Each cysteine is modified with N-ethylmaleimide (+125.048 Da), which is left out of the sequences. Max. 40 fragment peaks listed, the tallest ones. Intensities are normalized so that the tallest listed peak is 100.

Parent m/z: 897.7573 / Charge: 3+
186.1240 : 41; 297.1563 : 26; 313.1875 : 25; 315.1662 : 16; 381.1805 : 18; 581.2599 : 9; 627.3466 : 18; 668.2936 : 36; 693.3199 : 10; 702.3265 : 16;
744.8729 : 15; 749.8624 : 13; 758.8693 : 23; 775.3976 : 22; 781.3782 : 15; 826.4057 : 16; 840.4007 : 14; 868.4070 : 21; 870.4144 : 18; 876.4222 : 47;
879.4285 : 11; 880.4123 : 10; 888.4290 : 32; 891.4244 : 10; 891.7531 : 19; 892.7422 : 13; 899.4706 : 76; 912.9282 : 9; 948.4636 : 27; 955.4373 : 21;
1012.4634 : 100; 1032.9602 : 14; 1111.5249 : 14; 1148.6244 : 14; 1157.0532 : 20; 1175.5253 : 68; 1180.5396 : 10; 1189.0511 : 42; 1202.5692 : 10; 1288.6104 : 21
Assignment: [+42.0106]-SGKPSKPSSPSSSM[+15.9949]LYGSSISAESM[+15.9949]K (fairly high)
Monoisotopic mass: 2690.2415 Da | Intensity explained: 73% | Cleavages seen: 11 of 25
Assigned peaks:
m/z 186.1240: GK internal
m/z 297.1563: b3-H2O
m/z 313.1875: KPS internal
m/z 315.1662: b3
m/z 381.1805: y3
m/z 581.2599: y5
m/z 627.3466: b6
m/z 668.2936: y6
m/z 693.3199: b14-H2O++
m/z 702.3265: b14++
m/z 749.8624: b15-H2O++
m/z 758.8693: b15++
m/z 781.3782: y7
m/z 840.4007: b16++
m/z 868.4070: y8
m/z 876.4222: precursor-CH4SO+++
m/z 891.7531: precursor-H2O+++
m/z 948.4636: y10-CH4SO
m/z 955.4373: y9
m/z 1012.4634: y10
m/z 1032.9602: y20++
m/z 1111.5249: y11-CH4SO
m/z 1157.0532: y23-CH4SO++
m/z 1175.5253: y11
m/z 1180.5396: y23-NH3++
m/z 1189.0511: y23++
m/z 1288.6104: y12

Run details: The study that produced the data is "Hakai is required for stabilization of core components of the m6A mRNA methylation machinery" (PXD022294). Organism(s): Drosophila melanogaster. Experimental condition: strain: S2R+; material: cells; silac mix: Hakai knockdown (heavy) vs lacZ control knockdown (light), forward. Cleaved with trypsin. Instrument = Q Exactive Plus; fragmentation = HCD.